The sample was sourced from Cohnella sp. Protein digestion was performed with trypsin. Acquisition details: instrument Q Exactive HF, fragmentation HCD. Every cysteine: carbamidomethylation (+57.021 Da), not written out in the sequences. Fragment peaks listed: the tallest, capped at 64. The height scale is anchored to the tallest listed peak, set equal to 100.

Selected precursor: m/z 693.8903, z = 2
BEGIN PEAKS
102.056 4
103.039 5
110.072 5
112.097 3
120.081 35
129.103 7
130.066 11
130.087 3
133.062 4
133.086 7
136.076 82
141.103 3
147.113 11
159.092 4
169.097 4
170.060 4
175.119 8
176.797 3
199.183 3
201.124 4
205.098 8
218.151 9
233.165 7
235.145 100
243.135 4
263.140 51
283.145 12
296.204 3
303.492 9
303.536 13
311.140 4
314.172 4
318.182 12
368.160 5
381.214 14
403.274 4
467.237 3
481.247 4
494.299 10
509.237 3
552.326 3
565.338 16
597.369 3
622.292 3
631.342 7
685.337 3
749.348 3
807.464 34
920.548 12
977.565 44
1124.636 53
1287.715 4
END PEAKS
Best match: VYFGLIEALYAK
Match confidence: 0.99
Modified residues: none
Calculated monoisotopic mass: 1385.7595 Da
Share of listed intensity explained: 81%
Bond coverage: 10 of 11
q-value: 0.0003
Protein: Pitrilysin family protein (KB449_14310, A0ABT6TH27)
Interpreted peaks: 102.056 imm(E), 120.081 imm(F), 129.103 y1-H2O, 130.087 y1-NH3, 136.076 imm(Y), 147.113 y1, 201.124 y2-NH3, 205.098 int FG, 218.151 y2, 235.145 a2, 243.135 int IE, 263.140 b2, 283.145 int YF-CO, 311.140 int YF, 314.172 int IEA, 318.182 int FGL, 368.160 int YFG, 381.214 y3, 481.247 int YFGL, 494.299 y4, 565.338 y5, 807.464 y7, 920.548 y8, 977.565 y9, 1124.636 y10, 1287.715 y11